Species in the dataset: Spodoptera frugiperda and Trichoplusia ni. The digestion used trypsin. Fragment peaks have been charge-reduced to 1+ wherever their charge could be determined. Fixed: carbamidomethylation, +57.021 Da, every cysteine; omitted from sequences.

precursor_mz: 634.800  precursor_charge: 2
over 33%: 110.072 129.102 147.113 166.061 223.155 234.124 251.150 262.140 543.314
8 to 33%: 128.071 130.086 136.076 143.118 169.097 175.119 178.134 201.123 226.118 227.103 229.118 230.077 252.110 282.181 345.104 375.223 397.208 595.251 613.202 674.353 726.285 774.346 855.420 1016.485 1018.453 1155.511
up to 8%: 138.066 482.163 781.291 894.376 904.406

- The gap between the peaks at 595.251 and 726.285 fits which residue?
  With a residue mass of 131.040, methionine (M) matches the gap of 131.034.

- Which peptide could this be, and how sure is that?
  1. LHNDDMPALDK (very high)

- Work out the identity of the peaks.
  110.072 (H immonium), 251.150 (b2), 223.155 (a2), 129.102 (y1-H2O), 543.314 (y5), 147.113 (y1), 262.140 (y2), 397.208 (int(PALD)), 130.086 (y1-NH3), 1018.453 (y9), 1155.511 (y10), 229.118 (int(LD)), 375.223 (y3), 169.097 (int(PA)), 345.104 (int(NDD)), 726.285 (b6), 674.353 (y6), 201.123 (int(LD-CO)), 282.181 (int(PAL)), 230.077 (int(ND)), 252.110 (int(HN)), 595.251 (b5), 894.376 (b8), 904.406 (y8), 482.163 (int(HNDD))

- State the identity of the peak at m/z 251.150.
  At m/z 251.150 the ion is b2, which denotes the first 2 residues (LH), charge 1+.

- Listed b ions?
  b2, b5, b6 and b8.

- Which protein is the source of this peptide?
  gamma-glutamylcyclotransferase (SFRICE_012327, A0A2H1W0E7, Spodoptera frugiperda), residues 71 to 81 (not unique: other genes encoding it, 1).

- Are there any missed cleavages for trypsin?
  No missed sites.